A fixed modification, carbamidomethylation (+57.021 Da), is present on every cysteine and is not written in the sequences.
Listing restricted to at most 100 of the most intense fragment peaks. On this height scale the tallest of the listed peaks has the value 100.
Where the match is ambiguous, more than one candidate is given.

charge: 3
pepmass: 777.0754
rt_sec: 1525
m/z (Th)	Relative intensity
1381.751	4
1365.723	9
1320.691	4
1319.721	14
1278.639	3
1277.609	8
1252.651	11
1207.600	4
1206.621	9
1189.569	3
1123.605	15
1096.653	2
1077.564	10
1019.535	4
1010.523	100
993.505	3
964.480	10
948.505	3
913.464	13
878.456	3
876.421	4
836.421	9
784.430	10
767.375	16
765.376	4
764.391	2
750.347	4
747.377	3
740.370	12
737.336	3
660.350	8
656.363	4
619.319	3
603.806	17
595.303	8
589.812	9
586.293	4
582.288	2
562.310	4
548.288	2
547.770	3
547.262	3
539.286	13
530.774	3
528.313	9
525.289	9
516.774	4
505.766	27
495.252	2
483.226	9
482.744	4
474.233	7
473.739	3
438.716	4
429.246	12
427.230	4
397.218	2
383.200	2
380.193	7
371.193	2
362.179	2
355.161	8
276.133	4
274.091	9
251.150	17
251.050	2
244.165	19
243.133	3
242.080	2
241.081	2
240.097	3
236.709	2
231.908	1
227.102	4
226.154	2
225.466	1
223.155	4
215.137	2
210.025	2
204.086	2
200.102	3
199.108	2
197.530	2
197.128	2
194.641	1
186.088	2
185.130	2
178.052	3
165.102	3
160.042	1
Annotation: 244.165 y2 +PK, 429.246 y4 +GQ, 528.313 y5 +V, 656.363 y6 +Q, 784.430 y7 +Q, 913.464 y8 +E, 1010.523 y9 +P, 505.766 y9²⁺, 1123.605 y10 +L, 562.310 y10²⁺, 1252.651 y11 +E, 1365.723 y12 +L, 251.150 b2 +HL, 380.193 b3 +E, 765.376 b6 +KQE, 383.200 b6²⁺, 836.421 b7 +A, 964.480 b8 +Q, 482.744 b8²⁺, 1077.564 b9 +L, 539.286 b9²⁺, 1206.621 b10 +E, 603.806 b10²⁺, 660.350 b11²⁺ +L, 226.154 y2-H2O, 993.505 y9-NH3, 362.179 b3-H2O, 619.319 b5-NH3, 747.377 b6-H2O, 473.739 b8-H2O²⁺, 474.233 b8-NH3²⁺, 530.774 b9-NH3²⁺, 1189.569 b10-NH3, 595.303 b10-NH3²⁺, 764.391 b13-H2O²⁺, 223.155 a2, 186.088 int(GQ), 199.108 int(PE-CO), 200.102 int(AQ), 215.137 int(LE-CO), 227.102 int(PE), 243.133 int(LE), 355.161 int(PEQ), 371.193 int(QLE), 582.288 int(PEQQV)
Candidate peptides:
#1 HLEKQEAQLELPEQQVGQPK [99%]
Molecular formula: C101H165N29O34
Calculated mass: 2328.2074 Da
Error: -1.3 ppm
Backbone bonds with an ion: 14 of 19
Organism: Homo sapiens
Neutral mass: 2328.204 Da

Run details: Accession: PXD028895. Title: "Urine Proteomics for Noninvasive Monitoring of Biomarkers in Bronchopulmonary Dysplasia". Species of origin: Homo sapiens. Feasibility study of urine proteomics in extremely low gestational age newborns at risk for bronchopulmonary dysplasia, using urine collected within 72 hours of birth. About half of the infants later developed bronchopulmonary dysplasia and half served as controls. The sample: material: urine; time: within 72 hours of birth; extract: MStern Blotting tryptic digest. The digest was prepared with trypsin. Spectra were acquired by HCD fragmentation; the instrument was Q Exactive.